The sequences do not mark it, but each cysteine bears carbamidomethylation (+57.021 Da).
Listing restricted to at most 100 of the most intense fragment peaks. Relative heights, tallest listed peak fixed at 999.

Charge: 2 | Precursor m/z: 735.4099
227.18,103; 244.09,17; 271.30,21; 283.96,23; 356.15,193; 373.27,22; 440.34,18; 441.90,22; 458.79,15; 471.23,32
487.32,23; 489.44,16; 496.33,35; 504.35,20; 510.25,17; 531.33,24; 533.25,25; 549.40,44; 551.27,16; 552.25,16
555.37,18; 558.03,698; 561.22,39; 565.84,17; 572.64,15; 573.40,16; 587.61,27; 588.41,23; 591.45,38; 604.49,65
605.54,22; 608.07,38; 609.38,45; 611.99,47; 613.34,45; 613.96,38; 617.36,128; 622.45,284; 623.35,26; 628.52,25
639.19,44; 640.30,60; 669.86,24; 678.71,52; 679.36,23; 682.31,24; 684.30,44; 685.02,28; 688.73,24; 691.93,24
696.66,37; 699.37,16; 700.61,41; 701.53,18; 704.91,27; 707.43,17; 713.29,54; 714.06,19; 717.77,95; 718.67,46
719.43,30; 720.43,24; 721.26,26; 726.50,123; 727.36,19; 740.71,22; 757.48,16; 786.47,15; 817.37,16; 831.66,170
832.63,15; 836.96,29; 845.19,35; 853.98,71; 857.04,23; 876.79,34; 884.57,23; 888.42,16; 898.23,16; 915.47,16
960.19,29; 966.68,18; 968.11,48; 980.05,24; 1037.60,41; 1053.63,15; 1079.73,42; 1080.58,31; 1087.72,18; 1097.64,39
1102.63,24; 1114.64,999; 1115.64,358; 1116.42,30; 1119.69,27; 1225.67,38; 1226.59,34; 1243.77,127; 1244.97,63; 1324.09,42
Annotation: 1114.64 (y10), 558.03 (y10(2+)), 1115.64 (y10 M+1), 622.45 (y11(2+)), 356.15 (b3), 831.66 (y7), 617.36 (y5), 1243.77 (y11), 726.50 (parent-H2O(2+)), 227.18 (b2), 1244.97 (y11 M+1), 1225.67 (y11-H2O), 471.23 (y4-NH3), 373.27 (y3), 832.63 (y7 M+1)
Likeliest peptide: LLEPGETIEDLLK
Assignment confidence: 99%
Intensity explained: 57% | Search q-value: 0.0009 | Protein's organism: Acanthamoeba castellanii

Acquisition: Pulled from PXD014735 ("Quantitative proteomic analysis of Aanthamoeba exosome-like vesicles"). Organism: Acanthamoeba castellanii. Sample conditions: strain: ATCC 30010; material: extracellular vesicles from culture supernatant; medium: PYG medium (proteose peptone yeast extract glucose); extract: exosome-like vesicle protein, trypsin digest, desalted. Proteolysis: trypsin. Note that the data were acquired on LTQ Orbitrap with CID fragmentation. The fragment scans are low resolution (about ±0.5 m/z).